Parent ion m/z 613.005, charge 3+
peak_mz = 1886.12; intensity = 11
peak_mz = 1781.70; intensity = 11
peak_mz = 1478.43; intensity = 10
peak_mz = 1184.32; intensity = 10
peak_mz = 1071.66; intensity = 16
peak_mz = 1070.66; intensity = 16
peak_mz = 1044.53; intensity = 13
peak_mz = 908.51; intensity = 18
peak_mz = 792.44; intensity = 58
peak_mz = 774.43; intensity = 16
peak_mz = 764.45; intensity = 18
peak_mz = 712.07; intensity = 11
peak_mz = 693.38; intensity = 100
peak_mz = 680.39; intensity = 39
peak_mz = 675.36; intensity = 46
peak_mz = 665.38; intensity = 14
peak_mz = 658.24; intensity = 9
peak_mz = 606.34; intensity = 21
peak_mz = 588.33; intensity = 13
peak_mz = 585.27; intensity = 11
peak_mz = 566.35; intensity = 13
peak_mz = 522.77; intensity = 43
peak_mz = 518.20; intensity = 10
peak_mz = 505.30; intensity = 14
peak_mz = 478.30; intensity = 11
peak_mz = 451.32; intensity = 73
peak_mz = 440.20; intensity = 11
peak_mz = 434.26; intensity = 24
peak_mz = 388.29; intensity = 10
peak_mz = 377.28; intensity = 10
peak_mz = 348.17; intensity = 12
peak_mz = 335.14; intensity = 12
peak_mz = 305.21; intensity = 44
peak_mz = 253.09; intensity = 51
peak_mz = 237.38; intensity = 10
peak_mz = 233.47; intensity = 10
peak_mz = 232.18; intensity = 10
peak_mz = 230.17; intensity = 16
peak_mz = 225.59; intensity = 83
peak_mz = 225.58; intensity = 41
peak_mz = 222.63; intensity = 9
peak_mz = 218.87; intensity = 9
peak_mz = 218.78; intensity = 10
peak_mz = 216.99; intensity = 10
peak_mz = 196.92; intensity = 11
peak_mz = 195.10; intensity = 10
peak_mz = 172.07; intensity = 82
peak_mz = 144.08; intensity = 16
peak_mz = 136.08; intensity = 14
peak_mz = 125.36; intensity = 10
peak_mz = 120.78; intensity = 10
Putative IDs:
  (tmtpro)-EATSVHDLNDK(tmtpro) - secure, 99%
Modified residues: a TMTpro tag on the N-terminus and a TMTpro tag on K11; Elemental formula: C66[13C]14H131N17[15N]4O27; Bond coverage: 10 of 10; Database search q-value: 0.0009; Measured neutral mass: 1835.993 Da
Assigned peaks: y1 at 451.32, y2 at 566.35, y3 at 680.39, y5 at 908.51, b1 at 434.26, b2 at 505.30, b3 at 606.34, b4 at 693.38, b5 at 792.44, b7 at 1044.53, b7(2+) at 522.77, b3-H2O at 588.33, b4-H2O at 675.36, b5-H2O at 774.43, a4 at 665.38, a5 at 764.45, int HD at 253.09, whole tag at 305.21

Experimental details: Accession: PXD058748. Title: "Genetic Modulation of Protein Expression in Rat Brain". The sample comes from Rattus norvegicus. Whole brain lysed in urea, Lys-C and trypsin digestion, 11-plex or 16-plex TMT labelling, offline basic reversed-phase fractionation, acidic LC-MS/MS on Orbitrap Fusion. Recorded for this sample: material: whole brain. Proteolysis: trypsin. Instrument: Orbitrap Fusion, HCD.